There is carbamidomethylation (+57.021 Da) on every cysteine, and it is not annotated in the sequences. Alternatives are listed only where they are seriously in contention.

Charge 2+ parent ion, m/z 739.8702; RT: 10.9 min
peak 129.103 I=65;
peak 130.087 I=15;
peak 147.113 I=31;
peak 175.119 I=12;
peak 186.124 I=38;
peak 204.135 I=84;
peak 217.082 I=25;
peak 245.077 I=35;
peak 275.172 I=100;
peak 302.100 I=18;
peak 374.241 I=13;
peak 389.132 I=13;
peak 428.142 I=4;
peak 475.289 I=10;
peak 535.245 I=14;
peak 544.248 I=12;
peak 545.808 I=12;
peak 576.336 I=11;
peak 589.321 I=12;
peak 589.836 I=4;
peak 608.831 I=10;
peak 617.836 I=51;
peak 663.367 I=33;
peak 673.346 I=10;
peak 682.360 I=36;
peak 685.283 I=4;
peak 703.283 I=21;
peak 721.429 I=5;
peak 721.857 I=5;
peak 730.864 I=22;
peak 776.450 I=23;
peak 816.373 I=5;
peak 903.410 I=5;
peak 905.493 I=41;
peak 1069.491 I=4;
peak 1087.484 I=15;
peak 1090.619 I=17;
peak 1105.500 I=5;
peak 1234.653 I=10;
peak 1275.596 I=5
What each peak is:
| m/z | ion |
|---|---|
| 275.172 | y3 |
| 204.135 | y2 |
| 129.103 | y1-H2O |
| 617.836 | y13²⁺ |
| 905.493 | y9 |
| 186.124 | y2-H2O |
| 682.360 | y14²⁺ |
| 245.077 | b2 |
| 663.367 | y7 |
| 147.113 | y1 |
| 217.082 | a2 |
| 776.450 | y8 |
| 730.864 | prec-H2O²⁺ |
| 703.283 | b7 |
| 302.100 | b3 |
| 1090.619 | y11 |
| 1087.484 | b11-H2O |
| 130.087 | y1-NH3 |
| 374.241 | y4 |
| 389.132 | b4 |
| 545.808 | y11²⁺ |
| 544.248 | b11-H2O²⁺ |
| 589.321 | y12²⁺ |
| 576.336 | y6 |
| 1234.653 | y13 |
| 608.831 | y13-H2O²⁺ |
| 475.289 | y5 |
| 673.346 | y14-H2O²⁺ |
| 1275.596 | b13 |
| 1105.500 | b11 |
| 816.373 | b8 |
| 903.410 | b9 |
| 428.142 | b5-H2O |
| 685.283 | b7-H2O |
Putative peptide: DEGSGKELSTTVAGK
Reliability: 99%
Also possible: -
Modifications: none; Chemical formula: C60H103N17O26; Mass error: -0.1 ppm; Matched intensity: 95%; Backbone bonds with an ion: 13 of 14; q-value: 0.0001; From protein: Lipoprotein (MXAN_6658, Q1CXU8); Position in protein: 45-59; Species: Myxococcus xanthus; Residues whose order the peaks leave open: G5-K6

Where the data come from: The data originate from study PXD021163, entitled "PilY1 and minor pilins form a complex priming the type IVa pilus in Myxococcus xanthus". The sample originates from Myxococcus xanthus DK 1622. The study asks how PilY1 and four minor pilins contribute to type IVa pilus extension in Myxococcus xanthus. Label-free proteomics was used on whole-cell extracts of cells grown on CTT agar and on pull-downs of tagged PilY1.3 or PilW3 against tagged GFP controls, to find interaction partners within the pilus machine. Peptides were generated by digestion with trypsin. For these measurements the instrument was Q Exactive.